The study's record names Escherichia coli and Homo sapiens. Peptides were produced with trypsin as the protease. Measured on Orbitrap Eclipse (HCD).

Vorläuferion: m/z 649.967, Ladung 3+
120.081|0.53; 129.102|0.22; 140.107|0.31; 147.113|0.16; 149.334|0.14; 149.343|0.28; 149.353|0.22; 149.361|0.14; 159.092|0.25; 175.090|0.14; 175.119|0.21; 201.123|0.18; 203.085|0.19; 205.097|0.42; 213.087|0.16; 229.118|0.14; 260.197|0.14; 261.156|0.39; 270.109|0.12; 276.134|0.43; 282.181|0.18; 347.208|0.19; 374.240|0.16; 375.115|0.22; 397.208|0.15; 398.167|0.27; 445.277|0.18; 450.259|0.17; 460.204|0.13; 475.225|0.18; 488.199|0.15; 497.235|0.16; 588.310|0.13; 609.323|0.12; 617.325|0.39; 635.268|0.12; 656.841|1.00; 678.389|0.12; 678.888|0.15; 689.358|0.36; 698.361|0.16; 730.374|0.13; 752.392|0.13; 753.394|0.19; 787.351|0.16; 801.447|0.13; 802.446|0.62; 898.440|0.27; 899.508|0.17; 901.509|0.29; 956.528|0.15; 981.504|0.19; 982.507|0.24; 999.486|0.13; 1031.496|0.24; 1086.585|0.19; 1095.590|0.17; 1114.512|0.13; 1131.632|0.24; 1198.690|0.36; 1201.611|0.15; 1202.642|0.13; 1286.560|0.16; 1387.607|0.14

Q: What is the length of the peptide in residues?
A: The peptide is 17 residues long.

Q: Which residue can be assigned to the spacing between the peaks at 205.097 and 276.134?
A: Delta = 71.037; match: alanine (A) (residue mass 71.037).

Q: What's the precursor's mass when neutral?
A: By the relation M = (m/z − 1.00728) × 3, M is 1946.879 Da.

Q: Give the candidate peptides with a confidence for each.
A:
1) FGAVWTGDN[+0.9840]TAEWDHLK	0.98

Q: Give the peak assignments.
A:
  120.081 imm. F
  129.102 y1-H2O
  147.113 y1
  159.092 imm. W
  205.097 b2
  260.197 y2
  276.134 b3
  635.268 y11-NH3++
  698.361 y5
  787.351 y13++
  898.440 y7
  999.486 y8
  1114.512 y9
  1286.560 y11
  1387.607 y12

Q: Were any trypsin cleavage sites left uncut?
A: Zero.

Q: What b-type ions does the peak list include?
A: b2 and b3.